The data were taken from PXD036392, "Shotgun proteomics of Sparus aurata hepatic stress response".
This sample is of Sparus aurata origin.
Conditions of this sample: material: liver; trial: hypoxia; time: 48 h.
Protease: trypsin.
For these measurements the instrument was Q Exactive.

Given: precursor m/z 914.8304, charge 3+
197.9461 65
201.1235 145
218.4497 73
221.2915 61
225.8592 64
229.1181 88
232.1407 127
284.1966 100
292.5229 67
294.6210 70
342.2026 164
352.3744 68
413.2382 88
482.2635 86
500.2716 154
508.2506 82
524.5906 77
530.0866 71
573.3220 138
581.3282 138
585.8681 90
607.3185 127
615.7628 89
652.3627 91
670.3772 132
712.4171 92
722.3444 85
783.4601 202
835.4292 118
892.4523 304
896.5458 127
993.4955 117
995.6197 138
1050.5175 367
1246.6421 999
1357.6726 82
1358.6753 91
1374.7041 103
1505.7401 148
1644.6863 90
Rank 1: ISLADLVAIVEIMQPVGTGLDVFEGR
Estimated confidence: firm, 99%
Elemental formula: C123H204N30O38S
Error: +0.7 ppm
Bond coverage: 17 of 25
From protein: glutathione transferase (gstt1a, A0A671X715)
Residues: 203-228
Taxon: Sparus aurata
Precursor neutral mass: 2741.469 Da
Order taken from the database: I1-S2, L3-D5, L6-V7, E11-I12, P15-V16, F23-E24, G25-R26
Fragment ions:
- b2, 201.1235
- internal DL, 229.1181
- y2, 232.1407
- internal LVA, 284.1966
- internal IVE, 342.2026
- internal LADL, 413.2382
- b5-18, 482.2635
- b5, 500.2716
- y4, 508.2506
- y5, 607.3185
- b7, 712.4171
- y6, 722.3444
- b8, 783.4601
- y7, 835.4292
- y8, 892.4523
- b9, 896.5458
- y9, 993.4955
- b10, 995.6197
- y10, 1050.5175
- y12, 1246.6421
- y13-17, 1357.6726
- y13-17 isotope, 1358.6753
- y13, 1374.7041
- y14, 1505.7401